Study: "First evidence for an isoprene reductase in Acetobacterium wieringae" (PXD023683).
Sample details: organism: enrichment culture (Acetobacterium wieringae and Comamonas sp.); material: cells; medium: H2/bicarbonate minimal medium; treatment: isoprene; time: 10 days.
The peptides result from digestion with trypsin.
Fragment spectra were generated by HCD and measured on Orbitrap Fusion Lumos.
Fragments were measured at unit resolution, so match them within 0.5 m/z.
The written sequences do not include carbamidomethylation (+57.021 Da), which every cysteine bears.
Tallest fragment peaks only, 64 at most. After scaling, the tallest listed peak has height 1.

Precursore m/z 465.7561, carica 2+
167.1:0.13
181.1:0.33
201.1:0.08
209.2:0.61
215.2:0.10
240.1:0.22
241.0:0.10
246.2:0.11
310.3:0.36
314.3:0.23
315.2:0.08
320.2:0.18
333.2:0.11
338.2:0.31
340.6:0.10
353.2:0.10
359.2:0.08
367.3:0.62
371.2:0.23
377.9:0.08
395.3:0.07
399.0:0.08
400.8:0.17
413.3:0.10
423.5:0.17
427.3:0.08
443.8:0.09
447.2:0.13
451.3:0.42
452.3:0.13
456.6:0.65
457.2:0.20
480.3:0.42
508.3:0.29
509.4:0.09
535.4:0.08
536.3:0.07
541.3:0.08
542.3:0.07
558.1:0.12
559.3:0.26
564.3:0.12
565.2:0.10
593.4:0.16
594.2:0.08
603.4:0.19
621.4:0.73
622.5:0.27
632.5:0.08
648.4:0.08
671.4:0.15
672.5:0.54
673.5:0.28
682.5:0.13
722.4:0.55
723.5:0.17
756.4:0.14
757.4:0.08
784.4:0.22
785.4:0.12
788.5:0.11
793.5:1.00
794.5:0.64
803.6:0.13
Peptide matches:
1. HAEILGYK (secure, 99%)
Modifications: none
Theoretical neutral mass: 929.4971 Da
Bond coverage: 7 of 7
Peptide ends: one end was not made by the enzyme
Ions assigned:
167.1:0.13 n/a
181.1:0.33 a(2)
201.1:0.08 n/a
209.2:0.61 b(2)
215.2:0.10 n/a
240.1:0.22 n/a
241.0:0.10 n/a
246.2:0.11 n/a
310.3:0.36 y(2) or a(3)
314.3:0.23 n/a
315.2:0.08 n/a
320.2:0.18 b(3)-H2O
333.2:0.11 n/a
338.2:0.31 b(3)
340.6:0.10 n/a
353.2:0.10 n/a
359.2:0.08 n/a
367.3:0.62 y(3)
371.2:0.23 n/a
377.9:0.08 n/a
395.3:0.07 n/a
399.0:0.08 n/a
400.8:0.17 n/a
413.3:0.10 n/a
423.5:0.17 n/a
427.3:0.08 n/a
443.8:0.09 n/a
447.2:0.13 n/a
451.3:0.42 b(4)
452.3:0.13 b(4) isotope
456.6:0.65 precursor-H2O++
457.2:0.20 n/a
480.3:0.42 y(4)
508.3:0.29 n/a
509.4:0.09 n/a
535.4:0.08 n/a
536.3:0.07 n/a
541.3:0.08 n/a
542.3:0.07 n/a
558.1:0.12 n/a
559.3:0.26 n/a
564.3:0.12 b(5)
565.2:0.10 n/a
593.4:0.16 y(5)
594.2:0.08 n/a
603.4:0.19 b(6)-H2O
621.4:0.73 b(6)
622.5:0.27 b(6) isotope
632.5:0.08 n/a
648.4:0.08 n/a
671.4:0.15 n/a
672.5:0.54 n/a
673.5:0.28 n/a
682.5:0.13 n/a
722.4:0.55 y(6)
723.5:0.17 y(6) isotope
756.4:0.14 n/a
757.4:0.08 n/a
784.4:0.22 b(7)
785.4:0.12 b(7) isotope
788.5:0.11 n/a
793.5:1.00 y(7)
794.5:0.64 y(7) isotope
803.6:0.13 n/a